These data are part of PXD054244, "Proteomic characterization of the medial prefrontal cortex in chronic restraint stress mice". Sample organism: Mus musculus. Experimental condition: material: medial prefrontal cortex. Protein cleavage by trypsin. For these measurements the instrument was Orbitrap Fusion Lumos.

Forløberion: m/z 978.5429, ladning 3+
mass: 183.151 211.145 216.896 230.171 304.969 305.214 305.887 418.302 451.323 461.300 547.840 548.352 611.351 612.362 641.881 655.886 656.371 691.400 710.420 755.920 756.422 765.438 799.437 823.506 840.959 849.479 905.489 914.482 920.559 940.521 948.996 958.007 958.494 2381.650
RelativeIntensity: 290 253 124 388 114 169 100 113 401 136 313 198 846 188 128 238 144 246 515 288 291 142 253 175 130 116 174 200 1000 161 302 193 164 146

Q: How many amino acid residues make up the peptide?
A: 18 residues long.

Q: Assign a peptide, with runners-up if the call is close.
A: (tmtpro)-LK(tmtpro)EDSEAESTESVPLVC(cam)K(tmtpro)
Confidence in the match: 99%

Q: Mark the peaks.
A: y5 (920.559) | y2 (611.351) | y3 (710.420) | y1 (451.323) | b4^2 (547.840) | b12-18^2 (948.996) | b8^2 isotope (756.422) | internal-PL-28 (183.151) | b8^2 (755.920) | b9^2 (799.437) | internal-PL (211.145) | b7^2 (691.400) | b6^2 (655.886) | b11^2 (914.482) | b12^2 (958.007) | y4 (823.506) | cleaved tag (305.214) | b10-18^2 (840.959) | b1 (418.302)

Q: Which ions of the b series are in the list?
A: b1, b4, b6, b7, b8, b9, b11 and b12.

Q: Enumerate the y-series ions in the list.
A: y1, y2, y3, y4 and y5.

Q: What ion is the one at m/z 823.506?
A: m/z 823.506 is identified as y4, representing the last 4 residues (LVCK), charge 1+.

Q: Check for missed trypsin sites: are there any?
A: Number missed: 1, directly after K2.